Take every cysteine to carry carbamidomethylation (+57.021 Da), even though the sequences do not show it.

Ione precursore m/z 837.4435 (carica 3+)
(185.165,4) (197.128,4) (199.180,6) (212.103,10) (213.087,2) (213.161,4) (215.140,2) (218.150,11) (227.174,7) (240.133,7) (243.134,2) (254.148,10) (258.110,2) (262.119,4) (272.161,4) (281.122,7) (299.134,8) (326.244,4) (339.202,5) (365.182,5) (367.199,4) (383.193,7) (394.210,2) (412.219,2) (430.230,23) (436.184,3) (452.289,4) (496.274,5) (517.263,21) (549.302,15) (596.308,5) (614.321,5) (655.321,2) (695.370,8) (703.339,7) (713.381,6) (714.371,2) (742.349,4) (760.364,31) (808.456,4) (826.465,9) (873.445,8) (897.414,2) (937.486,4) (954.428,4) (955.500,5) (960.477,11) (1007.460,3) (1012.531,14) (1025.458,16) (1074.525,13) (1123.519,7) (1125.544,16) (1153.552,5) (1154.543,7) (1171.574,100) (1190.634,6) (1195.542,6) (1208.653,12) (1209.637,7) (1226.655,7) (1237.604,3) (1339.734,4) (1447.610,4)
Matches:
1) EKQEVVIEGLTIPNSIGWSPDAK | very strong
PTMs: none; Calculated mass: 2509.3064 Da; Share of listed intensity explained: 74%; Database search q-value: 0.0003; Protein: SMP-30/Gluconolactonase/LRE-like region domain-containing protein (BJF96_g8907, A0A2J8BSL2); Protein positions: 150-172; Neutral mass: 2509.309 Da; Order taken from the database: E1-V5, L10-T11, P20-D21, A22-K23
Interpreted peaks: y2+ 218.15; y4+ 430.23; y5+ 517.26; y6+ 703.34; y7+ 760.36; y8+ 873.45; y9+ 960.48; y10+ 1074.53; y11+ 1171.57; b5+ 614.32; b6+ 713.38; b7+ 826.47; b8+ 955.50; b9+ 1012.53; b11+ 1226.66; b12+ 1339.73; y4-H2O+ 412.22; y7-H2O+ 742.35; y11-H2O+ 1153.55; y11-NH3+ 1154.54; b2-H2O+ 240.13; b5-H2O+ 596.31; b6-H2O+ 695.37; b7-H2O+ 808.46; b8-H2O+ 937.49; b11-H2O+ 1208.65; b11-NH3+ 1209.64; internal VI-CO 185.17; internal LT-H2O 197.13; internal PN 212.10; internal PD 213.09; internal VI 213.16; internal LT 215.14; internal IE 243.13; internal GLT-H2O 254.15; internal QE 258.11; internal GLT 272.16; internal PNS-H2O 281.12; internal PNS 299.13; internal PNSIGW 655.32

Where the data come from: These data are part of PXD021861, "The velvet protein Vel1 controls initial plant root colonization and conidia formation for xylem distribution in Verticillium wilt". The material is from Verticillium dahliae JR2. Conditions of this sample: strain: JR2; material: mycelium; medium: potato dextrose medium; time: 72 h growth; extract: GFP-Trap affinity pull-down. Cleavage enzyme: trypsin. The mass spectrometer was Q Exactive HF. Fragment m/z values are singly charged equivalents where a charge could be assigned, and as recorded otherwise.